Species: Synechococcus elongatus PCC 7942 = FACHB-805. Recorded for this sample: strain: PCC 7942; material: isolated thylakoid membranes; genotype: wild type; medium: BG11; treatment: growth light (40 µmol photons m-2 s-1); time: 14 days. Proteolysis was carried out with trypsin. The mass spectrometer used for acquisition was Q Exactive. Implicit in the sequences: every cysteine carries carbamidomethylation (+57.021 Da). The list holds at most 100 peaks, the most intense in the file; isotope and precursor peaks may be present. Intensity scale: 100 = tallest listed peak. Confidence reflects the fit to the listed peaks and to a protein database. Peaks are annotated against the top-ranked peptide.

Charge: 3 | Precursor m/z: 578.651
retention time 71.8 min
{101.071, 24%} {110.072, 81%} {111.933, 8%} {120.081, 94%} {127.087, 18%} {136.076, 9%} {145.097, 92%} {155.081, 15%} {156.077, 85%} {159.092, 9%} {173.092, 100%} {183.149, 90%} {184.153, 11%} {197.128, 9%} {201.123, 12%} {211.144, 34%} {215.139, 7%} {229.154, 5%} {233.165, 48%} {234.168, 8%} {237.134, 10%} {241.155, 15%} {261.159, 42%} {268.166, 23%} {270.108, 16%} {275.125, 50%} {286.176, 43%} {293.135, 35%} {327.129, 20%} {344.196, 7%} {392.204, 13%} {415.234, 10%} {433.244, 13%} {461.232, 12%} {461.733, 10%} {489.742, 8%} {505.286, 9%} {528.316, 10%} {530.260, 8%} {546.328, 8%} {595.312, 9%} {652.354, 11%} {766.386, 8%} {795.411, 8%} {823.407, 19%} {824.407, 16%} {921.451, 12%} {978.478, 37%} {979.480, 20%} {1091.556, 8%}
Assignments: 156.077 [y1]; 293.135 [y2]; 392.204 [y3]; 505.286 [y4]; 652.354 [y5]; 921.451 [y8]; 461.232 [y8 2+]; 978.478 [y9]; 489.742 [y9 2+]; 1091.556 [y10]; 173.092 [b2]; 286.176 [b3]; 433.244 [b4]; 546.328 [b5]; 275.125 [y2-H2O]; 155.081 [b2-H2O]; 268.166 [b3-H2O]; 415.234 [b4-H2O]; 528.316 [b5-H2O]; 145.097 [a2]; 183.149 [internal LP-CO]; 211.144 [internal LP]; 233.165 [internal LF-CO]; 237.134 [internal VH]; 261.159 [internal LF]; 270.108 [internal PGD]; 327.129 [internal GPGD]; 530.260 [internal PGDFL]; 110.072 [immonium H]; 120.081 [immonium F]; 184.153 [internal LP-CO 13C]; 234.168 [internal LF-CO 13C]; 461.733 [y8 2+ 13C]; 979.480 [y9 13C]
Best match: TALFLPIGPGDFLVHH, 99%
PTMs: none
Elemental formula: C84H124N20O20
Calculated monoisotopic mass: 1732.9301 Da
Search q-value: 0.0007
Source protein: Photosystem I P700 chlorophyll a apoprotein A2 (psaB, Q31LJ1)
Protein positions: 506-521
Termini: one end was not made by the enzyme
Order not fixed by the main ion series: T1-A2, P9-D11